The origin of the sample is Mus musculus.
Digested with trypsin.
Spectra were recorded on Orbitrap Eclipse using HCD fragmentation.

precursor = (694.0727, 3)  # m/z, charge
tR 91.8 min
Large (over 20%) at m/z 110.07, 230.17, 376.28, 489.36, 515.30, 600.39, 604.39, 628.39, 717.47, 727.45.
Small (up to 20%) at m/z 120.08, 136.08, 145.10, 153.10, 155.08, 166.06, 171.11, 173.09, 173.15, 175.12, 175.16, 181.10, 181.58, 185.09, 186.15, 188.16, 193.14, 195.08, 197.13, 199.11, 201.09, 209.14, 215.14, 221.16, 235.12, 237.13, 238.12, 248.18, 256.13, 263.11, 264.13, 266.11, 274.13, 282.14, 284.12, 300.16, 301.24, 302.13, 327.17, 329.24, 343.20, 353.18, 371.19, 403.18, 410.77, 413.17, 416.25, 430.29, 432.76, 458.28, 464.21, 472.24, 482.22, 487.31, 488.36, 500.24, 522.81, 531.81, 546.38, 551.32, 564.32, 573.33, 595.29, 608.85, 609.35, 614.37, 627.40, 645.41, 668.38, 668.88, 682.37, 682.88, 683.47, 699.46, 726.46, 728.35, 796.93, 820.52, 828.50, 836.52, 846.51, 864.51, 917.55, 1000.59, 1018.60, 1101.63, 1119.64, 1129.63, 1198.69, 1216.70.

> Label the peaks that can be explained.
376.28: y1, 489.36: y2, 604.39: y3, 717.47: y4, 846.51: y5, 917.55: y6, 1018.60: y7, 1119.64: y8, 1216.70: y9, 608.85: y9++, 329.24: b1, 458.28: b2, 515.30: b3, 628.39: b4, 727.45: b5, 864.51: b6, 432.76: b6++, 531.81: b8++, 682.37: b11++, 699.46: y4-H2O, 828.50: y5-H2O, 1000.59: y7-H2O, 1101.63: y8-H2O, 551.32: y8-H2O++, 1198.69: y9-H2O, 668.38: y10-H2O++, 522.81: b8-H2O++, 573.33: b9-H2O++, 301.24: a1, 430.29: a2, 487.31: a3, 600.39: a4, 836.52: a6, 145.10: internal-TA-CO, 155.08: internal-TA-H2O, 171.11: internal-GI, 173.09: internal-TA, 181.10: internal-PT-H2O, 199.11: internal-PT, 201.09: internal-AE, 209.14: internal-VH-CO, 235.12: internal-HP, 237.13: internal-VH, 282.14: internal-EGI-H2O, 284.12: internal-TAE-H2O, 300.16: internal-EGI, 302.13: internal-TAE, 371.19: internal-PTTA, 403.18: internal-TTAE, 500.24: internal-PTTAE, 110.07: imm H, 230.17: tag ion, 609.35: y9++ isotope, 668.88: y10-H2O++ isotope, 682.88: b11++ isotope

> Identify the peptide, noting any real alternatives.
[TMT6plex]-VEGIVHPTTAEIDLK[TMT6plex]
Chance of being right: 99%

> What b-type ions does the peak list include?
b1, b2, b3, b4, b5, b6, b8 and b11.

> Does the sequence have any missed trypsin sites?
Zero missed sites.